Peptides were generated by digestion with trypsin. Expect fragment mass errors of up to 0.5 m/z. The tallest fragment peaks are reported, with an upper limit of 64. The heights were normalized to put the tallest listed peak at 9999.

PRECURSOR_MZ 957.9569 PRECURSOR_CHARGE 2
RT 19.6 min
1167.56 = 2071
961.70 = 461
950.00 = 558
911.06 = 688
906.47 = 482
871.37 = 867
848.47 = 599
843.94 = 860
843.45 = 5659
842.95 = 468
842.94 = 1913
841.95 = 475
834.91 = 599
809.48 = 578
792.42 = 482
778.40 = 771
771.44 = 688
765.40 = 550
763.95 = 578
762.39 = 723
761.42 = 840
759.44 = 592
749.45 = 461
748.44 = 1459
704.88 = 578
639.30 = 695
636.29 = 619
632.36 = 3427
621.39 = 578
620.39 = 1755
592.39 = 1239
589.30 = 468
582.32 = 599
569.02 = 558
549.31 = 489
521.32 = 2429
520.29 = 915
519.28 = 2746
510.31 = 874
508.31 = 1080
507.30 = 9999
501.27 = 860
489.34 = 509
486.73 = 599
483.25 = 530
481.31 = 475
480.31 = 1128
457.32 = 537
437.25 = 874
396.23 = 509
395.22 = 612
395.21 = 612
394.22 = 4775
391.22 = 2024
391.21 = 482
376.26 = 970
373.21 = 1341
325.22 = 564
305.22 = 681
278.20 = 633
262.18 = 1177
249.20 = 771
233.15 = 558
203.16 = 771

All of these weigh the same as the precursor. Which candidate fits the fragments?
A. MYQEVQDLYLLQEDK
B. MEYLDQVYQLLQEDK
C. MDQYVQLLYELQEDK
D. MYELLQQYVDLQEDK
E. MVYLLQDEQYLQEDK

(E)
How many b and y ions does each candidate match? 5 for A, 5 for B, 7 for C, 7 for D and 12 for E.

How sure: confident, 99%
Peak annotations: 507.30 [b4], 394.22 [b3], 632.36 [y5], 519.28 [y4], 1167.56 [y9], 391.22 [y3], 842.94 [y13^2], 620.39 [b5], 748.44 [b6], 373.21 [y3-18], 592.39 [a5], 262.18 [y2], 508.31 [b4 M+1], 376.26 [b3-18], 520.29 [y4 M+1], 501.27 [y4-18], 761.42 [y12^2], 203.16 [a2], 778.40 [y6-17], 395.21 [b3 M+1], 621.39 [b5 M+1], 704.88 [y11^2], 489.34 [b4-18], 906.47 [y7-17], 749.45 [b6 M+1]